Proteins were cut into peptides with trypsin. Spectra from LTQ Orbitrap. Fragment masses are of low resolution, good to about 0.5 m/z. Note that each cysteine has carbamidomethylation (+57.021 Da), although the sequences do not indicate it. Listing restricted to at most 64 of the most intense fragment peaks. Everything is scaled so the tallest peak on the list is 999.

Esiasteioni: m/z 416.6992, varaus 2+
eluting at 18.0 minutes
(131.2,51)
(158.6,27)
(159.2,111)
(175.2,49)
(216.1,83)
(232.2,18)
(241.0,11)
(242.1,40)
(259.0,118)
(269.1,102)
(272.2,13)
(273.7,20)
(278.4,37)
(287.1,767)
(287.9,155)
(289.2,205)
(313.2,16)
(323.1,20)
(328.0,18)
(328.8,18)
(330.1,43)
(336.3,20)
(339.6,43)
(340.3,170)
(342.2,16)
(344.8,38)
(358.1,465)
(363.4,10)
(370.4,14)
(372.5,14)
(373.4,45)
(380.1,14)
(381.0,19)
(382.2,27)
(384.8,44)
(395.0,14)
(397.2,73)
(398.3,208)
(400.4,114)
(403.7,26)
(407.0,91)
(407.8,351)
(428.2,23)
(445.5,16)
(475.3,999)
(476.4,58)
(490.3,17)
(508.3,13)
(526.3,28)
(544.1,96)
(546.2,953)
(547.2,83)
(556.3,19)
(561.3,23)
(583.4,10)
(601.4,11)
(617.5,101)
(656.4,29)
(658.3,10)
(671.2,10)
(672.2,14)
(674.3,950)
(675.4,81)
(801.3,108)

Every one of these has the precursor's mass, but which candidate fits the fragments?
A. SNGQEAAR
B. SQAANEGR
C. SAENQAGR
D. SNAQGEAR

SQAANEGR, candidate B. The number of matched b and y ions is 5 for A, 12 for B, 9 for C and 4 for D.

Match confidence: 0.85
Also possible: SAQANEGR - 0.10
What each peak is for the leading candidate: 175.2 [y1], 475.3 [y4], 546.2 [y5], 273.7 [y5²⁺], 617.5 [y6], 373.4 [y7²⁺], 216.1 [b2], 287.1 [b3], 358.1 [b4], 269.1 [b3-H2O], 340.3 [b4-H2O], 259.0 [a3], 407.8 [p-H2O²⁺], 476.4 [y4 13C], 547.2 [y5 13C]